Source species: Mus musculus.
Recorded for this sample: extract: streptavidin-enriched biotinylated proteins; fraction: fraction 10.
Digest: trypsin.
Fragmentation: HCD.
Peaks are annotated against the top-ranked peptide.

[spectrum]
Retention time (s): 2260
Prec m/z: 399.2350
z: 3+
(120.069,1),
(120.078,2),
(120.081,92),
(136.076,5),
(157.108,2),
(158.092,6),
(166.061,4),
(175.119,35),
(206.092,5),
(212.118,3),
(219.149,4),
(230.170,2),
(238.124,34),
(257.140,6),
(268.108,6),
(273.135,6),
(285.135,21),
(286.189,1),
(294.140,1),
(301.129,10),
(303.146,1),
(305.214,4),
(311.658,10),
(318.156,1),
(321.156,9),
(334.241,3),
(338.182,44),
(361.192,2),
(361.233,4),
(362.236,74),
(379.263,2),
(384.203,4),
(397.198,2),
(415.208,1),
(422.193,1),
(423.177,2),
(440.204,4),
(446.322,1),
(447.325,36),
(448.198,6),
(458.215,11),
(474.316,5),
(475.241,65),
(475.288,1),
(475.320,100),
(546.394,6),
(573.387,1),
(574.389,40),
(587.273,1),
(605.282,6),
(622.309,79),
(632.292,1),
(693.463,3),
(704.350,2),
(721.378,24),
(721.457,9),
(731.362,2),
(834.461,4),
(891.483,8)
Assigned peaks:
y1 +R	175.119
y2 +Y	338.182
y3 +H	475.241
y3^2	238.124
y4 +F	622.309
y4^2	311.658
y5 +V	721.378
y5^2	361.192
y6 +I	834.461
b1 +(tmtpro)-G	362.236
b2 +I	475.320
b3 +V	574.389
b4 +F	721.457
y1-18	157.108
y1-17	158.092
y2-17	321.156
y3-17	458.215
y4-17	605.282
y4-17^2	303.146
y5-17	704.350
a1	334.241
a2	447.325
a3	546.394
a4	693.463
internal FH-28	257.140
internal HY-28	273.135
internal FH	285.135
internal HY	301.129
internal VFH	384.203
internal FHY	448.198
immonium F	120.081
immonium Y	136.076
intact tag	305.214
Putative IDs:
1. (tmtpro)-GIVFHYR 0.99
Modifications: a TMTpro tag on the N-terminus
Molecular formula: C51[13C]7H87N13[15N]2O12
Mass error: -0.2 ppm
Share of listed intensity explained: 92%
Bonds covered: 6 of 6
Observed mass: 1194.683 Da
Residues the ladder does not order: none